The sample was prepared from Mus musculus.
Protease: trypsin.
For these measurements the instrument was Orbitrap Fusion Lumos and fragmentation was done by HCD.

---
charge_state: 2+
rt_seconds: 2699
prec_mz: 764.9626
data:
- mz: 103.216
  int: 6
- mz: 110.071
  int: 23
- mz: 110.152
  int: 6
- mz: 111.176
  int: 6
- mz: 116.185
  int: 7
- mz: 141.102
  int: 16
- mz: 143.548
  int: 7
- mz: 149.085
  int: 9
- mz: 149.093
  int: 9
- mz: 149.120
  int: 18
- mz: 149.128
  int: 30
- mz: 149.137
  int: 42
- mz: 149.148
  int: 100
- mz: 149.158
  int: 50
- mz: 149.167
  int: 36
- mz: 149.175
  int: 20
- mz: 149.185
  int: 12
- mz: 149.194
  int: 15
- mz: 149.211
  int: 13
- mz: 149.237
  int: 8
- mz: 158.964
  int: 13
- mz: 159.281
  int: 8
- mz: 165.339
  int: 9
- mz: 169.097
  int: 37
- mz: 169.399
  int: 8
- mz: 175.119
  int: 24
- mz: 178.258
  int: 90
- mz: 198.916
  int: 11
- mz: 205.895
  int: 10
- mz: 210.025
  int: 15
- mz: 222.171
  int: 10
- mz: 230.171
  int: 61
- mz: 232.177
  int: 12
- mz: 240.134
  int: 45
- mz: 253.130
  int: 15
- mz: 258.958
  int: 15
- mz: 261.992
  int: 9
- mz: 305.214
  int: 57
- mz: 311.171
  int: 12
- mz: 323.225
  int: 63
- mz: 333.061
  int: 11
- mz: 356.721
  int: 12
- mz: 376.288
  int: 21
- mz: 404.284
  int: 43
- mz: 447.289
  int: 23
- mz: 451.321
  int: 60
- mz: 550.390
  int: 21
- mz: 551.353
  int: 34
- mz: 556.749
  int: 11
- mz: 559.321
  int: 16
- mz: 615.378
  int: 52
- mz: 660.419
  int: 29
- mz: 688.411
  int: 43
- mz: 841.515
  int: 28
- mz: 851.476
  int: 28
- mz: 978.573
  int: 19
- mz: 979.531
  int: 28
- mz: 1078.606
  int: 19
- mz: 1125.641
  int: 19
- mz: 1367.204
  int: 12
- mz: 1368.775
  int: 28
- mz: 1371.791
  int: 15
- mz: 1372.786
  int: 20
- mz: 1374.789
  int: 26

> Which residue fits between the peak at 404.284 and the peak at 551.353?
Between the peaks lies a gap of 147.069, matching phenylalanine (F), for which the residue mass is 147.068.

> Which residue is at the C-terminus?
K, that is, lysine.

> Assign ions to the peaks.
- 451.321: y1
- 550.390: y2
- 841.515: y4
- 978.573: y5
- 1125.641: y6
- 404.284: b1
- 551.353: b2
- 688.411: b3
- 851.476: b4
- 979.531: b5
- 1078.606: b6
- 376.288: a1
- 660.419: a3
- 110.071: H immonium
- 305.214: whole tag

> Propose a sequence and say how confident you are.
(+304.21)-VFHYQVK(+304.21) (confidence 0.99)

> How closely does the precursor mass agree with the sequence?
The calculated m/z comes out at 764.9602, for an error of +3.1 ppm.